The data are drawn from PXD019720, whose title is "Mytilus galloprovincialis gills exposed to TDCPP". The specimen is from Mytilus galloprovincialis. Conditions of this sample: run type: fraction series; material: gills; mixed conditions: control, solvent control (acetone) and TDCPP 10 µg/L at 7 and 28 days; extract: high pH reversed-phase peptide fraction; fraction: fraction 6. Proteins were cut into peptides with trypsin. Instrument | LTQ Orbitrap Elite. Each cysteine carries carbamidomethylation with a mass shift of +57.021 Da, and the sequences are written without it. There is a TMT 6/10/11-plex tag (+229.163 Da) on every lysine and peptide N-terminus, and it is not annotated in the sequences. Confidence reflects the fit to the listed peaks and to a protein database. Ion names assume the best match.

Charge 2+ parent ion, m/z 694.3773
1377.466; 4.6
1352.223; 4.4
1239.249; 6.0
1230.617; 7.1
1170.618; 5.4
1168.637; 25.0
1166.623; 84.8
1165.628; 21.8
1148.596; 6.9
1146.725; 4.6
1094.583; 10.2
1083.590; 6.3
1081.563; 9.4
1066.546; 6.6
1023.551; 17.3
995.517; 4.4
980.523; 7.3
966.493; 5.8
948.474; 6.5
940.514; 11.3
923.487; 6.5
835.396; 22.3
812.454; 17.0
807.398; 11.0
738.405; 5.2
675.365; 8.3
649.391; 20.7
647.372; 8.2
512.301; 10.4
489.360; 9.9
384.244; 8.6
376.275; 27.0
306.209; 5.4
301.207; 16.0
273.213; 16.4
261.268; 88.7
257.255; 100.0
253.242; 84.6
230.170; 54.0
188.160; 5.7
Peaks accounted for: y1 +K = 376.275; y2 +I = 489.360; y3 +C = 649.391; y4 +Y = 812.454; y5 +Q = 940.514; b1 +A = 301.207; y5-NH3 = 923.487; y6-CH4SO = 1023.551; b2-CH4SO = 384.244; b3-CH4SO = 512.301; b4-CH4SO = 675.365; b5-CH4SO = 835.396; b6-CH4SO = 948.474; a1 = 273.213; intact tag = 230.170
Best match: AM[Oxidation]QYCIK (99%)
Modifications: oxidation on M2
Chemical formula: C55[13C]8H104N12[15N]2O16S2
Share of listed intensity explained: 32%
Protein match: Actin-modulator (MGAL_10B002664, A0A8B6D0L8)
Precursor neutral mass: 1386.740 Da
Residues the ladder does not order: none